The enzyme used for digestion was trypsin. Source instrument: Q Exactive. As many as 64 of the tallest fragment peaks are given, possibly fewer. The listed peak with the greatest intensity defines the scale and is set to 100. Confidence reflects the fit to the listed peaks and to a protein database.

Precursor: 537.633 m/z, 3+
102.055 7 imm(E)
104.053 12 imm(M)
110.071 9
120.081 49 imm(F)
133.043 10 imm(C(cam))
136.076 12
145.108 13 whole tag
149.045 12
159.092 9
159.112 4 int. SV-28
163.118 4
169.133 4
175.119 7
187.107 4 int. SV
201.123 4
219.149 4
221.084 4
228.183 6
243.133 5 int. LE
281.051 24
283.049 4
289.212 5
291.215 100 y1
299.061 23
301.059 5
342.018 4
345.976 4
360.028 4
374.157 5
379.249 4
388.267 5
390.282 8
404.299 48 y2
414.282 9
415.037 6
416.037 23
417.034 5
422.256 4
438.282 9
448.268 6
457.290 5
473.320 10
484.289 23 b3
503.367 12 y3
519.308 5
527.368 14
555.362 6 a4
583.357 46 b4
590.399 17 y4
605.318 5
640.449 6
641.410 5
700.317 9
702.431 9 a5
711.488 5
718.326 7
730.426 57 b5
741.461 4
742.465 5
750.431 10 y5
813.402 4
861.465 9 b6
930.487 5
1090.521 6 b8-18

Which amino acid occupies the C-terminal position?
K, lysine.

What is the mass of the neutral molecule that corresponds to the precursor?
With 1.00728 as the proton mass, (m/z − 1.00728) × 3 = 1609.877 Da.

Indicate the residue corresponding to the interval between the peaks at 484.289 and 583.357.
That is a gap of 99.068, so it matches valine (V) (residue mass 99.068).

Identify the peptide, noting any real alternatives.
1. (itraq4)-PLEVFMC(cam)SVLK(itraq4): 0.99